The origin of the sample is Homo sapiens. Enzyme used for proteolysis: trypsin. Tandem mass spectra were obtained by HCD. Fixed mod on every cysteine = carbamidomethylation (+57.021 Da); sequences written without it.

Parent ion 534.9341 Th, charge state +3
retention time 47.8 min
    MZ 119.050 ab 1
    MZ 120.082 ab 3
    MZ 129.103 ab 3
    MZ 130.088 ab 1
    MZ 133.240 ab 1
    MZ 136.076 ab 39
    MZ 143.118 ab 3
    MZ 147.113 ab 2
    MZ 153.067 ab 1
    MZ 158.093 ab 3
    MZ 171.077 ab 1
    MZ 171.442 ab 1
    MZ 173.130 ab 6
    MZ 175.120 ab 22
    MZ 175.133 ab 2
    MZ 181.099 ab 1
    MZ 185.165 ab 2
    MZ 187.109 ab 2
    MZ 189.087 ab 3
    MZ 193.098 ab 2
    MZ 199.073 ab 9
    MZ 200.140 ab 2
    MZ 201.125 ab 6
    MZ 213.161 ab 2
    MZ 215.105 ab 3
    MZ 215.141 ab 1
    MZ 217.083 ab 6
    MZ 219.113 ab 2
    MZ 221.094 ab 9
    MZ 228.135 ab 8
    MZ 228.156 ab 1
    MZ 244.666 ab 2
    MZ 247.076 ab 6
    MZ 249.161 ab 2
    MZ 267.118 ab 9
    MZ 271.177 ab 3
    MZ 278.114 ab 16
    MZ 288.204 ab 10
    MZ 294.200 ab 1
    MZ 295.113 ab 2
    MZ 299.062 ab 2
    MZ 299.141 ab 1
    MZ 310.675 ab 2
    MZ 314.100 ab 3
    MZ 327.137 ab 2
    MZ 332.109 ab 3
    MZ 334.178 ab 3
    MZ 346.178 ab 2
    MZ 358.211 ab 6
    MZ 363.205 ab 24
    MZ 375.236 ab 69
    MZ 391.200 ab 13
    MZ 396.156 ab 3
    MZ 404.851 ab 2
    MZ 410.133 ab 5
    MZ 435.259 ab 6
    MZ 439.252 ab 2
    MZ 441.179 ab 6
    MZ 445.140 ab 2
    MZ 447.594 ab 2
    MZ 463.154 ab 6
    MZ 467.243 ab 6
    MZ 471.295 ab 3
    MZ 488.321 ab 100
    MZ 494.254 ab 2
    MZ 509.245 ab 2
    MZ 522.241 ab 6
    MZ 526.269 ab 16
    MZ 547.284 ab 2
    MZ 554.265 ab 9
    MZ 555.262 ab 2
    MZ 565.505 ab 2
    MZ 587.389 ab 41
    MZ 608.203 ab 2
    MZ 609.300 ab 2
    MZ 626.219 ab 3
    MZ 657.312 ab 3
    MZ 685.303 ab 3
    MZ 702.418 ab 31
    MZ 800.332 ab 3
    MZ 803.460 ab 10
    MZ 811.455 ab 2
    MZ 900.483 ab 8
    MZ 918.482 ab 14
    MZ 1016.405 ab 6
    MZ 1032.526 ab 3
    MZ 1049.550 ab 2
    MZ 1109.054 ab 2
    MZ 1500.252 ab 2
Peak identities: 175.12 -> y1+ +R | 288.20 -> y2+ +I | 375.24 -> y3+ +S | 488.32 -> y4+ +I | 244.67 -> y4++ | 587.39 -> y5+ +V | 294.20 -> y5++ | 702.42 -> y6+ +D | 803.46 -> y7+ +T | 918.48 -> y8+ +D | 221.09 -> b2+ +YG | 278.11 -> b3+ +G | 391.20 -> b4+ +I | 554.27 -> b5+ +Y | 685.30 -> b6+ +M | 800.33 -> b7+ +D | 1016.41 -> b9+ +TD | 158.09 -> y1-NH3+ | 271.18 -> y2-NH3+ | 358.21 -> y3-NH3+ | 471.30 -> y4-NH3+ | 900.48 -> y8-H2O+ | 193.10 -> a2+ | 363.21 -> a4+ | 526.27 -> a5+ | 657.31 -> a6+ | 173.13 -> int. IS-CO | 185.17 -> int. VI-CO | 187.11 -> int. DV-CO | 189.09 -> int. DT-CO | 199.07 -> int. DT-H2O | 201.13 -> int. IS | 213.16 -> int. VI | 215.11 -> int. DV | 217.08 -> int. DT | 228.14 -> int. GGI | 247.08 -> int. MD | 267.12 -> int. YM-CO | 295.11 -> int. YM | 314.10 -> int. DTD-H2O | 332.11 -> int. DTD | 334.18 -> int. GIY | 463.15 -> int. MDTD | 136.08 -> imm Y
Assignment: YGGIYMDTDVISIR, confident, 99%
Modifications: none | Chemical formula: C71H111N17O23S | Bond coverage: 12 of 13 | Protein's organism: Homo sapiens | Order not fixed by the main ion series: Y1-G2